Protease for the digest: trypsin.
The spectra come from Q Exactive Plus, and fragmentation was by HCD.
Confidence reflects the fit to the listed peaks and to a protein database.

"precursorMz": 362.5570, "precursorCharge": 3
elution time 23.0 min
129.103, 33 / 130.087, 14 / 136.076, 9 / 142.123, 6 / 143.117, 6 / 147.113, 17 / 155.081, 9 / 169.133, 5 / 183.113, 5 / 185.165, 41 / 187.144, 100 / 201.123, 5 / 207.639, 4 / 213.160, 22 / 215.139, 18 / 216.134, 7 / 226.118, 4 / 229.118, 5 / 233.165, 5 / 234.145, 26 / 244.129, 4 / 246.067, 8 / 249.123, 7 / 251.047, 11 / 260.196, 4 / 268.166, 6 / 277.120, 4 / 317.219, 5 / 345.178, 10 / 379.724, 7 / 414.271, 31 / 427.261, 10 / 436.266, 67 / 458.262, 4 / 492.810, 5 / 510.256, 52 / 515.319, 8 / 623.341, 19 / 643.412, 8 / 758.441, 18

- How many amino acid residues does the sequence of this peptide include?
  It has 10 residues.

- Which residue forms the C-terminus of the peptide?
  K, that is, lysine.

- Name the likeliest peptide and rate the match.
  1. TIIDKTPGLK (prob. 99%)

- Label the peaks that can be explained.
    187.144 a2
  436.266 y8(2+)
  129.103 y1-18
  414.271 y4
  758.441 y7
  215.139 b2
  147.113 y1
  130.087 y1-17
  345.178 DKT internal
  427.261 y8-18(2+)
  155.081 PG internal
  515.319 y5
  643.412 y6
  379.724 y7(2+)
  216.134 DK-28 internal
  268.166 PGL internal
  492.810 y9(2+)
  317.219 y3
  229.118 ID internal
  201.123 ID-28 internal
  260.196 y2
  458.262 IDKT internal
  244.129 DK internal
  207.639 y4(2+)

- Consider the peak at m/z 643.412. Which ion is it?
  Peak at m/z 643.412, assigned y6: the last 6 residues (KTPGLK), charge 1+.

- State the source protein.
  ATP synthase peripheral stalk subunit OSCP, mitochondrial (atp5po, Q54RA8), residues 115 to 124.

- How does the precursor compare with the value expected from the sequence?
  The m/z calculates to 362.5570, so the error is 0.0 ppm.

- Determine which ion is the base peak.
  The peak at m/z 187.144 is a2: the first 2 residues (TI), charge 1+, minus CO.